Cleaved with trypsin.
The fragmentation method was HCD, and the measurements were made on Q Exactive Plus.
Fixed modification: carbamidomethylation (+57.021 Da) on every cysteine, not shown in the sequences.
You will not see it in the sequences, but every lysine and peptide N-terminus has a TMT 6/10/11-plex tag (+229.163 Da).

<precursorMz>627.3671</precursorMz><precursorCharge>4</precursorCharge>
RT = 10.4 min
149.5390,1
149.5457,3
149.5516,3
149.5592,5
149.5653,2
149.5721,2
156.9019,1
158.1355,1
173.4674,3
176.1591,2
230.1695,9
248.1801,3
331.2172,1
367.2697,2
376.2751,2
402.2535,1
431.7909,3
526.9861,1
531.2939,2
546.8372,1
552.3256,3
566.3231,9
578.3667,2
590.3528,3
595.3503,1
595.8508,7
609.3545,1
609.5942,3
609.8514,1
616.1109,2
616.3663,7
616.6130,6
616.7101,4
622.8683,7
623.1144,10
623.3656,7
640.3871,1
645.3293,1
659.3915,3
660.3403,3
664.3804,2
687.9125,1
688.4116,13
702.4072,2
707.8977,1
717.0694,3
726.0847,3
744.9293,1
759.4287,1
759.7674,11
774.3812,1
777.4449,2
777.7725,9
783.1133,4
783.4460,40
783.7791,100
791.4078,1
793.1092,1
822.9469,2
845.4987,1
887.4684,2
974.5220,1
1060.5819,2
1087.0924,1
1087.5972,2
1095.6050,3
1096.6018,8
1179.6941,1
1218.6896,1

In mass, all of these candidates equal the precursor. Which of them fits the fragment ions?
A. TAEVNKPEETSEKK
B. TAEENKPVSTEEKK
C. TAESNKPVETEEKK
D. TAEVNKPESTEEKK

Candidate B. Compare the matched b and y ions: 14 for A, 21 for B, 13 for C and 16 for D.

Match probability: 0.99
Explained peaks:
y1 376.2751
y2^2+ 367.2697
y3^2+ 431.7909
y5^2+ 546.8372
y6 1179.6941
y6^2+ 590.3528
y8^2+ 688.4116
y9^3+ 578.3667
y11^3+ 659.3915
y12^3+ 702.4072
y13^3+ 726.0847
b1 331.2172
b2 402.2535
b3 531.2939
b4 660.3403
b5 774.3812
b6^2+ 566.3231
b8^2+ 664.3804
b9^2+ 707.8977
b11^2+ 822.9469
b12^2+ 887.4684
parent-18^4+ 622.8683
parent-17^4+ 623.1144
intact tag 230.1695
parent-17^4+ 13C 623.3656